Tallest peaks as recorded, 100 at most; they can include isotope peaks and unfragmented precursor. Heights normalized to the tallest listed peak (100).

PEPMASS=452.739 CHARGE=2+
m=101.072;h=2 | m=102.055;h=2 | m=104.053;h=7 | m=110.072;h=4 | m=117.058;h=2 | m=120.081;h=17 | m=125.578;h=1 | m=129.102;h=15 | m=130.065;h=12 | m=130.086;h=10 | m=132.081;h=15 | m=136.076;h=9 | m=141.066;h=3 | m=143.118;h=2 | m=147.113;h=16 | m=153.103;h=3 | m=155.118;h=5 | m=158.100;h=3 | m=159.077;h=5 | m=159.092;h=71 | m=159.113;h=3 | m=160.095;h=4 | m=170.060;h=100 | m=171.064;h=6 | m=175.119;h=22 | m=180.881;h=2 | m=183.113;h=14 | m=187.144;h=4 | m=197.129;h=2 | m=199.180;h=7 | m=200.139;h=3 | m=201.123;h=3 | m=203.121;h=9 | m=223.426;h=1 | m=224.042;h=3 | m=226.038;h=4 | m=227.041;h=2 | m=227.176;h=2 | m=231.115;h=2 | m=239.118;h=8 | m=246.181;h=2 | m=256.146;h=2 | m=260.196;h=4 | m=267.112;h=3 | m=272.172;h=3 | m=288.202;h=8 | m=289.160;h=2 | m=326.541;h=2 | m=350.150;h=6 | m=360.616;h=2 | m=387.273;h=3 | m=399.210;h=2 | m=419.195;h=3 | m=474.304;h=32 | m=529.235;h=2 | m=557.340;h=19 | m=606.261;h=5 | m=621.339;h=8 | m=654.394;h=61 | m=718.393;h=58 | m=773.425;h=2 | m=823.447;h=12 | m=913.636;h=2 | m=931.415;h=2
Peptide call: WPM(ox)SVLR [0.99]
Calculated monoisotopic mass: 903.4637 Da | Backbone bonds with an ion: 6 of 6 | From protein: Galactose-1-phosphate uridylyltransferase (galT, P39575) | Taxon: Bacillus subtilis | Precursor neutral mass: 903.463 Da
Labelled peaks:
104.053 imm. M
159.092 imm. W
160.095 imm. W isotope
175.119 y1
256.146 a2
288.202 y2
387.273 y3
474.304 y4
557.340 y5-64
621.339 y5
654.394 y6-64
718.393 y6

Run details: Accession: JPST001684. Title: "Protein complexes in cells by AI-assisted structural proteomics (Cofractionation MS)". Organism(s): Bacillus subtilis subsp. subtilis str. 168. Sample conditions: strain: 168. The digesting enzyme was trypsin. The instrument was Q Exactive.